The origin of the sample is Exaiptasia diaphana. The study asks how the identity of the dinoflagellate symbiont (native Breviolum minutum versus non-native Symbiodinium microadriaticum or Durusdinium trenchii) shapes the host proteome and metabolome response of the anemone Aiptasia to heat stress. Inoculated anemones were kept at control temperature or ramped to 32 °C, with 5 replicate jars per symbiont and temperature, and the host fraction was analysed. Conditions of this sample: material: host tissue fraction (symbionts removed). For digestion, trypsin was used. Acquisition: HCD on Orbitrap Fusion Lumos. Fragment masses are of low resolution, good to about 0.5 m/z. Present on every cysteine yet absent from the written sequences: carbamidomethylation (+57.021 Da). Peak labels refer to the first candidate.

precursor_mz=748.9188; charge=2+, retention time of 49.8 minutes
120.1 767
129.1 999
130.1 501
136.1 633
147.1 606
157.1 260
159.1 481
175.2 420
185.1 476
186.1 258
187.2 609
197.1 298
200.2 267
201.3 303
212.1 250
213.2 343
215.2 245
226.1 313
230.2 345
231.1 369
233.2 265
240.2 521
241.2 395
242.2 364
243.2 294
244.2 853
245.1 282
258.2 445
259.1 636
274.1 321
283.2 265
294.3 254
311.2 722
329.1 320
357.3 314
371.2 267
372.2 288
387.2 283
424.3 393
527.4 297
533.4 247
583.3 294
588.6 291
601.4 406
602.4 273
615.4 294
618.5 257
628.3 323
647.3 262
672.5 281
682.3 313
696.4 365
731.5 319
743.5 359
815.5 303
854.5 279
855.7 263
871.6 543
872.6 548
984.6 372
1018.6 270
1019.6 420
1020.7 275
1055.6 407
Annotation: y1-H2O 129.1; y2 244.2; b3-H2O 311.2; y1 147.1; y8 871.6; b2 258.2; y10 1055.6; b4-H2O 424.3; y9 984.6; y7 743.5; a2 230.2; b3 329.1; y3 357.3; y2-H2O 226.1; y5 527.4; y7²⁺ 372.2; y8-NH3 854.5
Suggested sequence: EQALALQSEGIIPK, 99%
Modified residues: none; Precursor mass error: -1.0 ppm; Matched intensity: 32%; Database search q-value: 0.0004; Protein's organism: Exaiptasia diaphana; Precursor neutral mass: 1495.823 Da